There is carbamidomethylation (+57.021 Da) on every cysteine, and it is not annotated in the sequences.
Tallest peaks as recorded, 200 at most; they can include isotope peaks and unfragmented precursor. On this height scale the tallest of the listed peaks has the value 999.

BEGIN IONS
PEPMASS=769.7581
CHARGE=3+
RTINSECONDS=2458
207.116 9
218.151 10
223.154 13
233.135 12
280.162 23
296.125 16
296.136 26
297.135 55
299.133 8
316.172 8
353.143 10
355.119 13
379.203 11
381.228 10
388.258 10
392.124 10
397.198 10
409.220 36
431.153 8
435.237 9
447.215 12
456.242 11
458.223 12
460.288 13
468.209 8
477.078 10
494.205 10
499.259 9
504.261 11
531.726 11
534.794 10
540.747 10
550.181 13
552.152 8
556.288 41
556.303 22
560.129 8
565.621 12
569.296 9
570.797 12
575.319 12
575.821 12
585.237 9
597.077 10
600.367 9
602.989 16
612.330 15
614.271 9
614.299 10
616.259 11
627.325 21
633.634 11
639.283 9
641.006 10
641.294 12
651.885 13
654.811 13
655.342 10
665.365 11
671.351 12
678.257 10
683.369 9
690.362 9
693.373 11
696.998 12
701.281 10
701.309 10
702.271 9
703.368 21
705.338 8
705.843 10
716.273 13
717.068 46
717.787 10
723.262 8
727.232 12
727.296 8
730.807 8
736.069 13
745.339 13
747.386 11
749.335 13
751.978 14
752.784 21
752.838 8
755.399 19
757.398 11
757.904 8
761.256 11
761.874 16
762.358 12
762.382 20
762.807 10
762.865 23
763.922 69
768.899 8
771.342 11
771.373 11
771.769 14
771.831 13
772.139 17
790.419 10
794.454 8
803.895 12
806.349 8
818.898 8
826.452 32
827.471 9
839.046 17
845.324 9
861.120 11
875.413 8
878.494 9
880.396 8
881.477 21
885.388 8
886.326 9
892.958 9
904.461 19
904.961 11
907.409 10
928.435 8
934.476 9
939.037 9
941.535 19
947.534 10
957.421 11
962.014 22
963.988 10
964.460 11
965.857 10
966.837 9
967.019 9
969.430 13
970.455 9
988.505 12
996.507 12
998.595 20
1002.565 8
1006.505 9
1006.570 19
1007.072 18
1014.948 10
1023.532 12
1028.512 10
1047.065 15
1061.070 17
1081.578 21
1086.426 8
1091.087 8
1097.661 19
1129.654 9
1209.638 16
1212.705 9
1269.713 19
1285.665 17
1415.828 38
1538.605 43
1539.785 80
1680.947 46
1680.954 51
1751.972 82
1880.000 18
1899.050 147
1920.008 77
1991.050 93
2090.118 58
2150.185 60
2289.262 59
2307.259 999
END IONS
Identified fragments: 218.151 is y2, 388.258 is y4, 1680.947 is y15, 1751.972 is y16, 1899.050 is y17, 1006.570 is y18^2, 717.068 is y19^3, 296.136 is b3, 409.220 is b4, 556.288 is b5, 627.325 is b6, 447.215 is b8^2, 1006.505 is b9, 1920.008 is b17, 1991.050 is b18, 2090.118 is b19, 875.413 is b8-H2O, 988.505 is b9-H2O, 2307.259 is parent, 1007.072 is y18^2 iso1
Likeliest peptide: TGHLFAHELYGVRPDIIAVAK (probable)
Mods: none; Calculated mass: 2306.2535 Da; Error: -0.5 ppm; Bond coverage: 10 of 20; Precursor neutral mass: 2306.252 Da

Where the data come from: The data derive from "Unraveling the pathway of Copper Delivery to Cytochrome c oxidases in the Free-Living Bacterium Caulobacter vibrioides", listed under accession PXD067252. Derived from Caulobacter vibrioides NA1000. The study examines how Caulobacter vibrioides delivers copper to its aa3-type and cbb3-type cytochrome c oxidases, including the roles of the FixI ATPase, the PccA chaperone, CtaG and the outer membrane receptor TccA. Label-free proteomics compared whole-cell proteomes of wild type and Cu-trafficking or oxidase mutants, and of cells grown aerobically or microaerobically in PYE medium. Recorded for this sample: strain: NA1000; material: whole cells. Proteins were subjected to digestion with trypsin. Instrument for these spectra: timsTOF Pro.